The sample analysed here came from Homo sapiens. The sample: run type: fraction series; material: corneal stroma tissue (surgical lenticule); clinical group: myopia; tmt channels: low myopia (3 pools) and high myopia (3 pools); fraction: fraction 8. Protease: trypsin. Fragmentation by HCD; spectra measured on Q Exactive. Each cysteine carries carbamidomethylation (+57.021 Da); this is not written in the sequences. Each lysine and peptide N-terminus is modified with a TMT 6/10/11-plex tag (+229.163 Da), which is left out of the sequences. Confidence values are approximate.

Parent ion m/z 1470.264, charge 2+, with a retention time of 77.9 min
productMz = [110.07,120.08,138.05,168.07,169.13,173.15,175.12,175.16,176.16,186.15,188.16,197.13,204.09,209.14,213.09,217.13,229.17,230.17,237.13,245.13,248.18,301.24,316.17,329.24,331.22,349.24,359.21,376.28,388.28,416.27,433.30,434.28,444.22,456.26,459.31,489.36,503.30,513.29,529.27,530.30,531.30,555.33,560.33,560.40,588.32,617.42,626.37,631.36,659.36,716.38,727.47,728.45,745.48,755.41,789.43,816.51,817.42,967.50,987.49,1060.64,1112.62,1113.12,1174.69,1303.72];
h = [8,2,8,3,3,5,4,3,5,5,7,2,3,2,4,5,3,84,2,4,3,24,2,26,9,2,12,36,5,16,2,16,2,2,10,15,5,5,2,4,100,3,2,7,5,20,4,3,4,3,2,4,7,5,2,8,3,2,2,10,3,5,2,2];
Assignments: 120.08 = immonium F, 217.13 = internal PF-28, 230.17 = cleaved tag, 245.13 = internal PF, 301.24 = a1, 316.17 = internal PFA, 329.24 = b1, 376.28 = y1, 388.28 = a2, 416.27 = b2, 444.22 = internal PFAQ, 489.36 = y2, 503.30 = a3, 513.29 = b3-18, 531.30 = b3, 560.40 = y3, 588.32 = b4, 617.42 = y4, 631.36 = a5, 659.36 = b5, 716.38 = b6, 728.45 = y5-17, 745.48 = y5, 789.43 = a7, 816.51 = y6, 817.42 = b7, 987.49 = b9-64, 1060.64 = y8, 1174.69 = y9, 1303.72 = y10
Best candidate: VSN(+0.98)GAGTM(+15.99)SVSLVADENPFAQGALK as its M+1 isotope - probable, 90%
PTMs: deamidation on N3 and oxidation on M8
Elemental formula: C121[13C]8H210N30[15N]2O43S
Share of listed intensity explained: 73%
Bond coverage: 16 of 24
Protein match: Gelsolin (GSN, P06396)
Residues: 303-327
Organism: Homo sapiens
Precursor neutral mass: 2938.513 Da (M+1 peak)